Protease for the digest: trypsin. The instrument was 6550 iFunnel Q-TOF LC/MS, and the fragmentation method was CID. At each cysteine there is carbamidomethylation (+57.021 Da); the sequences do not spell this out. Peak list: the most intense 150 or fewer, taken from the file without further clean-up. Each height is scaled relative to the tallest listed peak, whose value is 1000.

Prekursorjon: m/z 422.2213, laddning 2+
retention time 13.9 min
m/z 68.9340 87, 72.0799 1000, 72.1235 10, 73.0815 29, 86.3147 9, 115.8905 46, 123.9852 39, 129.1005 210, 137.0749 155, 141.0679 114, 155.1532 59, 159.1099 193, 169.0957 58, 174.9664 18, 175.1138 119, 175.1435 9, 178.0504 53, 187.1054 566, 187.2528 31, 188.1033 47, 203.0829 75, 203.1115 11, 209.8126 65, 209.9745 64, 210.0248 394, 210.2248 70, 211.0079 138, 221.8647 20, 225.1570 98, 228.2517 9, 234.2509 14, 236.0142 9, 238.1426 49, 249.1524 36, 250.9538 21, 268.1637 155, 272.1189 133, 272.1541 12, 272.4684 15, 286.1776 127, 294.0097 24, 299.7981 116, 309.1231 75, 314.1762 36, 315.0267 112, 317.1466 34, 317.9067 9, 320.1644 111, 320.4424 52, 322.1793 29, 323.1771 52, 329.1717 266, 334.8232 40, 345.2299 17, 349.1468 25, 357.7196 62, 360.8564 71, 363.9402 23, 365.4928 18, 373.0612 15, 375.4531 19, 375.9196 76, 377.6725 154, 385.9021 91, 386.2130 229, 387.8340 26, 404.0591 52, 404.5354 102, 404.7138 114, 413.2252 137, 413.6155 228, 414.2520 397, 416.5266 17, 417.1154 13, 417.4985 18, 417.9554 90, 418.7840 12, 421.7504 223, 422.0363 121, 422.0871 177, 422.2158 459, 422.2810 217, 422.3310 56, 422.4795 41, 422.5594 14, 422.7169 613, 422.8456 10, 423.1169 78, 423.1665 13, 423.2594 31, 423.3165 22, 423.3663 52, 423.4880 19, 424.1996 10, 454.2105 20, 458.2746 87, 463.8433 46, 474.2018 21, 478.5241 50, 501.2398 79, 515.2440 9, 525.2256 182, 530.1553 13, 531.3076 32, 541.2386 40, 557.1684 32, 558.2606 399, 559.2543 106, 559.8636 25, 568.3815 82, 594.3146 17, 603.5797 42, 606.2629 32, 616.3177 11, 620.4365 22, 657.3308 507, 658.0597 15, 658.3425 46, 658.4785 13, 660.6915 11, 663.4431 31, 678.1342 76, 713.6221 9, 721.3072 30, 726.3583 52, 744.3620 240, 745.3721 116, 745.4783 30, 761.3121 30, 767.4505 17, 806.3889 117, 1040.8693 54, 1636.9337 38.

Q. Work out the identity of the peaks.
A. 386.2130 [y4] | 501.2398 [y5] | 558.2606 [y6] | 657.3308 [y7] | 329.1717 [y7++] | 744.3620 [y8] | 187.1054 [b2] | 286.1776 [b3] | 515.2440 [b6] | 541.2386 [y6-NH3] | 320.1644 [y7-H2O++] | 726.3583 [y8-H2O] | 169.0957 [b2-H2O] | 268.1637 [b3-H2O] | 159.1099 [a2] | 422.2158 [prec++] | 72.0799 [V immonium] | 745.3721 [y8 iso1]

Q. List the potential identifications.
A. {"VSVGDGPGR": "secure, 99%"}

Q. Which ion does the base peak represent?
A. That's V immonium at m/z 72.0799, in other words the immonium ion of valine.